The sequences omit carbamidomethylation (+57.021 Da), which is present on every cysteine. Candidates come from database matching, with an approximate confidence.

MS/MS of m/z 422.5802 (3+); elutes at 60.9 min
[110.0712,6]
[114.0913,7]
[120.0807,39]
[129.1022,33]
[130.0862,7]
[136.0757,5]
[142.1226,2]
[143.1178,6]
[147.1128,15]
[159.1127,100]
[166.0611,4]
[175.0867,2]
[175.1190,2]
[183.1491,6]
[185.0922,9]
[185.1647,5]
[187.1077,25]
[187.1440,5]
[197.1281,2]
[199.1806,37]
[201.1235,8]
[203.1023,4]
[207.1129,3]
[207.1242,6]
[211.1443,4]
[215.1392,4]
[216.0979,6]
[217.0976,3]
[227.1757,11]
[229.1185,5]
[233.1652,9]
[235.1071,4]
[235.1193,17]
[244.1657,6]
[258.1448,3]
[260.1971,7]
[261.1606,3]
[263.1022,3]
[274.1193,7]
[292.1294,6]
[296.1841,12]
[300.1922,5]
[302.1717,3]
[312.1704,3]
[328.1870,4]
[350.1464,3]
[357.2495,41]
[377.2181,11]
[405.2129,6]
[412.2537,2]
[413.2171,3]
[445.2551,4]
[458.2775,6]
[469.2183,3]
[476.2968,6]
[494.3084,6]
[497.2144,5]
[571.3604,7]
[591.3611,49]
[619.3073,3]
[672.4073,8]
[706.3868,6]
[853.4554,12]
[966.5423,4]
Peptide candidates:
* SVLLFDPHPLK (99%)
Formula: C61H96N14O15; Theoretical neutral mass: 1264.7180 Da; Mass error: +0.6 ppm; Bond coverage: 9 of 10; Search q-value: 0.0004; Termini: one end was not made by the enzyme; Residues whose order the peaks leave open: S1-V2
Fragment ions: 110.0712 -> Imm-H, 120.0807 -> Imm-F, 129.1022 -> y1-H2O, 130.0862 -> y1-NH3, 147.1128 -> y1, 159.1127 -> a2, 183.1491 -> internal-PL-CO, 187.1077 -> b2, 199.1806 -> internal-LL-CO, 207.1242 -> internal-PH-CO, 211.1443 -> internal-PL, 227.1757 -> internal-LL, 233.1652 -> internal-LF-CO, 235.1071 -> internal-FD-CO, 235.1193 -> internal-PH, 260.1971 -> y2, 261.1606 -> internal-LF, 263.1022 -> internal-FD, 296.1841 -> y5++, 300.1922 -> b3, 350.1464 -> internal-DPH, 357.2495 -> y3, 445.2551 -> internal-PHPL, 476.2968 -> y4-H2O, 494.3084 -> y4, 497.2144 -> internal-FDPH, 591.3611 -> y5, 706.3868 -> y6, 853.4554 -> y7, 966.5423 -> y8

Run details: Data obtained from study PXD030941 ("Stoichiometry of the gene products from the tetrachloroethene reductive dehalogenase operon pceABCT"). Taxonomy: Dehalobacter restrictus. Sonication lysis, ultracentrifugation into soluble and membrane fractions, RapiGest, reduction/alkylation, Trypsin/LysC digestion, C18 stage tip; nanoLC C18 150 min gradient on Orbitrap Exploris 480, DDA top10 HCD. Proteins were subjected to digestion with trypsin. Fragmentation by HCD; spectra measured on Orbitrap Exploris 480.